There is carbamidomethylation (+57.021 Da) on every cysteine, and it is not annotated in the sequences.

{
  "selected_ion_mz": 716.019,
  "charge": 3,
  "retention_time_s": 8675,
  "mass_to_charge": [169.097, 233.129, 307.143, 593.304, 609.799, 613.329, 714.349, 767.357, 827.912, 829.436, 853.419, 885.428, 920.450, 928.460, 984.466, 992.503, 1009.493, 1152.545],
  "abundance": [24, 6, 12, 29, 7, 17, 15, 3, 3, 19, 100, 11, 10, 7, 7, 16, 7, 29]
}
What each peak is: 613.329 = b5; 714.349 = b11(2+); 307.143 = y2; 920.450 = b15(2+); 609.799 = y10(2+); 827.912 = b13(2+); 767.357 = y12(2+)
Top hit: LRLDDWELRDDVQNACK
Match probability: 0.90
Chemical formula: C90H144N28O31S
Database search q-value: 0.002
Residues the ladder does not order: L1-D5, W6-E7, L8-D11, V12-Q13, N14-A15, C16-K17

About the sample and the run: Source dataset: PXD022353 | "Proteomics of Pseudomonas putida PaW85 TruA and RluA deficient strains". The sample comes from Pseudomonas putida KT2440. Proteins were proteolysed with trypsin. Instrument = LTQ Orbitrap XL.